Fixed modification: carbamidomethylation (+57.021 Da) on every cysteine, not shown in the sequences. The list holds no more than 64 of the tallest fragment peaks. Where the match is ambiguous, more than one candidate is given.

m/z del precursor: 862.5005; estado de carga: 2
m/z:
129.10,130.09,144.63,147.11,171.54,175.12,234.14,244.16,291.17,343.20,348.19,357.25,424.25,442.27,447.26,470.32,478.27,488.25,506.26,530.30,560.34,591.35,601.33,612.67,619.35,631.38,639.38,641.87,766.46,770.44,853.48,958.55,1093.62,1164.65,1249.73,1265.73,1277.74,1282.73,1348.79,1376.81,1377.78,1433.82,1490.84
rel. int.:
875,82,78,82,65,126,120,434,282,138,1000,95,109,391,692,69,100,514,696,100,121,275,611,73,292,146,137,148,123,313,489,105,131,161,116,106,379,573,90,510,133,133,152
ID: ALKEPARPMVAIVGGSK
Posterior probability: 99%
Modifications: none; Formula: C76H134N22O21S; Bonds covered: 10 of 16; Source protein: Phosphoglycerate kinase (pgk, Q8XD03); Location: 177-193; Taxon: Escherichia coli; Precursor neutral mass: 1722.986 Da; Order not fixed by the main ion series: A1-L2, K3-E4, P5-R7, P8-V10
Peaks accounted for:
129.10,y1-H2O
130.09,y1-NH3
147.11,y1
234.14,y2
291.17,y3
348.19,y4
424.25,b4-H2O
442.27,b4
447.26,y5
560.34,y6
631.38,y7
639.38,b12²⁺
641.87,y13²⁺
766.46,b7
770.44,y15²⁺
853.48,precursor-H2O²⁺
958.55,y10
1093.62,b10
1164.65,b11
1277.74,b12
1282.73,y13
1376.81,b13
1433.82,b14
1490.84,b15

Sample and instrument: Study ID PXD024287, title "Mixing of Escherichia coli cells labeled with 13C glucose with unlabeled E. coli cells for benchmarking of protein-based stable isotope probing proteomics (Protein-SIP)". Sample species: Escherichia coli. The sample: strain: K-12; material: cell pellet; medium: M9 minimal medium with glucose. Peptides were generated by digestion with trypsin. The spectra come from Q Exactive Plus, and fragmentation was by HCD.